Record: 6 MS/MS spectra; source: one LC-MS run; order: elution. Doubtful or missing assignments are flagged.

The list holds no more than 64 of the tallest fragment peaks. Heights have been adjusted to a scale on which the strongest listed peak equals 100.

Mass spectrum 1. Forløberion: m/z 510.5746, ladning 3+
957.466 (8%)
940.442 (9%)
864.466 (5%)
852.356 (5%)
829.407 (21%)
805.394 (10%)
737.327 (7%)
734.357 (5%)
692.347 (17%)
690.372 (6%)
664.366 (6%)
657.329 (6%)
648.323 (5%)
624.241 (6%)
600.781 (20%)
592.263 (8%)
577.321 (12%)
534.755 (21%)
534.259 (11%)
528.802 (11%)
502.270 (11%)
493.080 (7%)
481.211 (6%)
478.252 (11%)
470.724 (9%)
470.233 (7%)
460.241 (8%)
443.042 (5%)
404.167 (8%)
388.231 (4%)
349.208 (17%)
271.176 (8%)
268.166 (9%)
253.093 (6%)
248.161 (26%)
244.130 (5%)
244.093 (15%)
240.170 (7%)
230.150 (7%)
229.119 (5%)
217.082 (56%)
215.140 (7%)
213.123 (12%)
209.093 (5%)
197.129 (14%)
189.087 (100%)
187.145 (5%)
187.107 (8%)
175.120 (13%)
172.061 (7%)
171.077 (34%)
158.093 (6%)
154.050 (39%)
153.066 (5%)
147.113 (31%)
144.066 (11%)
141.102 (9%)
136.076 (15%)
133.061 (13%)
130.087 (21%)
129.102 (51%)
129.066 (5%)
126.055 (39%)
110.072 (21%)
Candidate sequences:
  SELN[Deamidated]QQHDVETTK, leaning
  SELNQ[Deamidated]QHDVETTK, doubtful
The site of the modification is ambiguous.
Protein: 40S ribosomal protein S6 (PF3D7_1342000, Q8IDR9)
What each peak is, assuming the first:
- 110.072: imm. H
- 129.102: y1-H2O
- 130.087: y1-NH3
- 147.113: y1
- 189.087: a2
- 217.082: b2
- 229.119: internal LN[Deamidated]
- 230.150: y2-H2O
- 244.093: internal N[Deamidated]Q
- 248.161: y2
- 253.093: internal HD
- 349.208: y3
- 460.241: y4-H2O
- 470.233: y8-H2O(2+)
- 470.724: y8-NH3(2+)
- 478.252: y4
- 534.259: y9-H2O(2+)
- 534.755: y9-NH3(2+)
- 577.321: y5
- 592.263: y10-NH3(2+)
- 600.781: y10(2+)
- 648.323: y11-H2O(2+)
- 692.347: y6
- 829.407: y7
- 940.442: y8-NH3
- 957.466: y8

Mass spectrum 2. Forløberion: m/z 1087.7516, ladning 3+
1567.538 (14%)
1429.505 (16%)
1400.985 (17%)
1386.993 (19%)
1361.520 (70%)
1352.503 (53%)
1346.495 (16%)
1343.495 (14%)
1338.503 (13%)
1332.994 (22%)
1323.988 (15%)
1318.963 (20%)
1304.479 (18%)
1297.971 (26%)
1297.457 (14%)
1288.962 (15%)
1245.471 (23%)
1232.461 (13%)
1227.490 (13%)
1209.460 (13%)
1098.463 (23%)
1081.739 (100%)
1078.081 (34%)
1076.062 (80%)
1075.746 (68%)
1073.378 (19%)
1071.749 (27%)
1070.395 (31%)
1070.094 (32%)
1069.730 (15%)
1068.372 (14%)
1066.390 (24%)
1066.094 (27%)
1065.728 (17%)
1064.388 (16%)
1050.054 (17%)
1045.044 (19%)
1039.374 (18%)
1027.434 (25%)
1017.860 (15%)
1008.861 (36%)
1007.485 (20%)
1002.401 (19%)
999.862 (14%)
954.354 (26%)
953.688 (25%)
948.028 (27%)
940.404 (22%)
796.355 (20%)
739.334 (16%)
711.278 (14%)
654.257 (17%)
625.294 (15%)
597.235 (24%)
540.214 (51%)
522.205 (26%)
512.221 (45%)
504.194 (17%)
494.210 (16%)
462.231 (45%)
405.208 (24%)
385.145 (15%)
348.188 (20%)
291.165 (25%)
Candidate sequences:
  GGSGGSHGGGSGFGGESGGSYGGGEEASGSGGGYGGGSGK and a calcium ion in place of two protons (+37.947 Da), position not fixed by the fragments, tentative
What each peak is:
- 291.165: y3
- 348.188: y4
- 385.145: b6-H2O
- 405.208: y5
- 462.231: y6
- 512.221: a7
- 522.205: b7-H2O
- 540.214: b7
- 597.235: b8
- 625.294: y7
- 654.257: b9
- 711.278: b10
- 739.334: y9
- 796.355: y10
- 940.404: y12
- 999.862: y24-H2O(2+)
- 1002.401: b13
- 1008.861: y24(2+)
- 1017.860: b25(2+)
- 1027.434: y13
- 1064.388: y25-H2O(2+)
- 1073.378: y25(2+)
- 1081.739: parent-H2O(3+)
- 1098.463: y14
- 1227.490: b16-H2O
- 1232.461: y29(2+)
- 1245.471: b16
- 1304.479: y31(2+)
- 1318.963: b33(2+)
- 1323.988: y32-H2O(2+)
- 1332.994: y32(2+)
- 1352.503: y33-H2O(2+)
- 1361.520: y33(2+)

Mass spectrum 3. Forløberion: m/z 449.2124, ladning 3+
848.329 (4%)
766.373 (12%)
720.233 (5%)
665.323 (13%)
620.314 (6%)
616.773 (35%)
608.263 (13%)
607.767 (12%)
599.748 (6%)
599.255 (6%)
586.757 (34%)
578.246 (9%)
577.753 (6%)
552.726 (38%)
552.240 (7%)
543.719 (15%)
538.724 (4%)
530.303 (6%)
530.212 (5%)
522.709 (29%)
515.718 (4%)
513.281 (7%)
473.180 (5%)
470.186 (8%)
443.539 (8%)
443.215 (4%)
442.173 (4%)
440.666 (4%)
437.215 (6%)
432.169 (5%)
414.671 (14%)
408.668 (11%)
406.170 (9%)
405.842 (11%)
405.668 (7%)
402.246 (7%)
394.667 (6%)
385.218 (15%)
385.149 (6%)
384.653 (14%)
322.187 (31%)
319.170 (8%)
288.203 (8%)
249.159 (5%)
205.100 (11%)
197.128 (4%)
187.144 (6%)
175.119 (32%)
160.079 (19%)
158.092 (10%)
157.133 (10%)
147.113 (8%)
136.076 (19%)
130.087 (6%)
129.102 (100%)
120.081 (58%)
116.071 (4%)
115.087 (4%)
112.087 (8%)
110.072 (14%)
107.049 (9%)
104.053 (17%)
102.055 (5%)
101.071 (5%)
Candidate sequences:
  IKFEMEQNLR with a calcium ion in place of two protons (+37.947 Da) (unlocalised), fairly confident
Protein: Keratin, type I cytoskeletal 9 (KRT9, P35527)
What each peak is:
- 101.071: imm. Q
- 102.055: imm. E
- 104.053: imm. M
- 112.087: imm. R-NH3
- 120.081: imm. F
- 158.092: y1-NH3
- 175.119: y1
- 288.203: y2
- 385.218: y3-NH3
- 402.246: y3
- 408.668: b6(2+)
- 443.539: parent-NH3(3+)
- 470.186: y7-H2O(2+)
- 513.281: y4-NH3
- 530.303: y4
- 543.719: y8-H2O(2+)
- 552.726: y8(2+)
- 577.753: b9-NH3(2+)
- 607.767: y9-H2O(2+)
- 608.263: y9-NH3(2+)
- 616.773: y9(2+)

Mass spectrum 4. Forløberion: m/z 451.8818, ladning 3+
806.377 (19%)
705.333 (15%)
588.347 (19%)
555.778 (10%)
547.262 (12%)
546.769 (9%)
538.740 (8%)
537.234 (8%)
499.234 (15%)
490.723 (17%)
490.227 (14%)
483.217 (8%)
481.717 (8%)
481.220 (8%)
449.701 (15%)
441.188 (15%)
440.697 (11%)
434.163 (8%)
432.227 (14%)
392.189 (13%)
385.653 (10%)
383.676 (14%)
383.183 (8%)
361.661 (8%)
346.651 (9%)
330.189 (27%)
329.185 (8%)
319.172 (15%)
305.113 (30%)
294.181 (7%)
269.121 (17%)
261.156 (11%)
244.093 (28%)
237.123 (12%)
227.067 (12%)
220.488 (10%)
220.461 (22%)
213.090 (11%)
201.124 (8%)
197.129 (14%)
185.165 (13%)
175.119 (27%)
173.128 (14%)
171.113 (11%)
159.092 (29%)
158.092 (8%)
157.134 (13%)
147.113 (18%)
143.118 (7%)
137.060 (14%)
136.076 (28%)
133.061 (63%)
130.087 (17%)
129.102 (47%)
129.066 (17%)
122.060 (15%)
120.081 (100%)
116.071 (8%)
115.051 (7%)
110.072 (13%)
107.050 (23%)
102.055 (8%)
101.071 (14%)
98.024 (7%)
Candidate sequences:
  DQIVDLTVGNNK with a calcium ion in place of two protons (+37.947 Da); the site is not settled, fairly confident
Protein: Keratin, type I cytoskeletal 9 (KRT9, P35527)
What each peak is:
- 101.071: imm. Q
- 129.102: y1-H2O
- 130.087: y1-NH3
- 147.113: y1
- 227.067: b2-NH3
- 244.093: b2
- 261.156: y2
- 329.185: a3
- 440.697: y8-H2O(2+)
- 441.188: y8-NH3(2+)
- 449.701: y8(2+)
- 490.227: y9-H2O(2+)
- 490.723: y9-NH3(2+)
- 499.234: y9(2+)
- 546.769: y10-H2O(2+)
- 547.262: y10-NH3(2+)
- 555.778: y10(2+)

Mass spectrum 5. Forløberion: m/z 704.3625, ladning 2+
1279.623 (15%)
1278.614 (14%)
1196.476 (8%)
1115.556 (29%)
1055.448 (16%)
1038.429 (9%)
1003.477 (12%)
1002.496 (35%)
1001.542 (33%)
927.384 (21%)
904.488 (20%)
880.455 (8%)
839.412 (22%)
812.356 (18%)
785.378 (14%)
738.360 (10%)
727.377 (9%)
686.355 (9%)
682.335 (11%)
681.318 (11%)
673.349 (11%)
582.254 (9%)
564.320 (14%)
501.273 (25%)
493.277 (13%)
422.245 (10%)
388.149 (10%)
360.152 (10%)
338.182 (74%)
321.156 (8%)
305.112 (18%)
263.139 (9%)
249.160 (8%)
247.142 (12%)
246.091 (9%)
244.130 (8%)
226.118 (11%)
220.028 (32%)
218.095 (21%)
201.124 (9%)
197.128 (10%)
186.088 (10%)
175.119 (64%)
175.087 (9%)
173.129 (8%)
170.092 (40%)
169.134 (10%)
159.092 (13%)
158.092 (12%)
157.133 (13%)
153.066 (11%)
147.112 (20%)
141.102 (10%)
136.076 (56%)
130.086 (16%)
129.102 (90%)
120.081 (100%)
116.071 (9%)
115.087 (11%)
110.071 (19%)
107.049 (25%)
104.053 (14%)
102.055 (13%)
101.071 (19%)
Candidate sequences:
  KYLYTMVFADR with an M+1 precursor, confident
Molecular formula: C66H99N15O17S; Protein: 60S ribosomal protein L38 (PF3D7_1130100, Q8II62)
What each peak is:
- 104.053: imm. M
- 120.081: imm. F
- 136.076: imm. Y
- 158.092: y1-NH3
- 175.119: y1
- 738.360: y6
- 839.412: y7
- 1115.556: y9
- 1278.614: y10
- 1279.623: y10 M+1

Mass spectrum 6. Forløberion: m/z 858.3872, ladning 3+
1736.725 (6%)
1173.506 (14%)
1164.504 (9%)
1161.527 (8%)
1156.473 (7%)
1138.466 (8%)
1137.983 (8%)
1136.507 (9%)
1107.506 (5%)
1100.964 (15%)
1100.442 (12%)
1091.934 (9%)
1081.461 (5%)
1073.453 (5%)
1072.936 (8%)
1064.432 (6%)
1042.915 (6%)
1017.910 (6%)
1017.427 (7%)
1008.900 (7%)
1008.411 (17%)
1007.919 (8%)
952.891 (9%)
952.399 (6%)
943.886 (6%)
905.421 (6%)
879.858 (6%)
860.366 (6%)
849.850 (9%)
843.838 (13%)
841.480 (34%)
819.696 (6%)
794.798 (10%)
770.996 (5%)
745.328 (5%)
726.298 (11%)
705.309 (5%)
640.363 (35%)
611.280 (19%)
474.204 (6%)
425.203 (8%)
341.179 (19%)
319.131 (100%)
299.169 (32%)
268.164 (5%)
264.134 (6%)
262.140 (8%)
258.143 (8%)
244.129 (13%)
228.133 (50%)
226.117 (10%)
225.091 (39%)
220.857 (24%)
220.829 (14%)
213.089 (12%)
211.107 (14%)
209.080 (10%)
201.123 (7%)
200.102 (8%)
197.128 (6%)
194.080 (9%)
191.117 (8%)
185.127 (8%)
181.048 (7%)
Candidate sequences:
  VQALEEANNDLENKIQDWYDK + a calcium ion in place of two protons (+37.947 Da) (site open), tentative
What each peak is:
- 211.107: b2-NH3
- 228.133: b2
- 244.129: y2-H2O
- 262.140: y2
- 299.169: b3
- 425.203: y3
- 611.280: y4
- 726.298: y5
- 745.328: y11(2+)
- 943.886: y15-NH3(2+)
- 952.399: y15(2+)
- 1007.919: y16-H2O(2+)
- 1008.411: y16-NH3(2+)
- 1072.936: y17-NH3(2+)
- 1081.461: y17(2+)
- 1137.983: y18(2+)
- 1164.504: y19-H2O(2+)
- 1173.506: y19(2+)

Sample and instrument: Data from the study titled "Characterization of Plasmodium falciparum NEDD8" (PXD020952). Origin (species): Plasmodium falciparum D10. Saponin-isolated asynchronous erythrocytic parasites lysed; anti-HA immunoprecipitation with protein A/G magnetic beads; eluate briefly run into SDS-PAGE, in-gel trypsin digestion, C18 ZipTip desalting; LC-MS/MS on Q Exactive HF with HCD. Peptides were produced with trypsin as the protease. The fragmentation method was HCD, and the measurements were made on Q Exactive HF.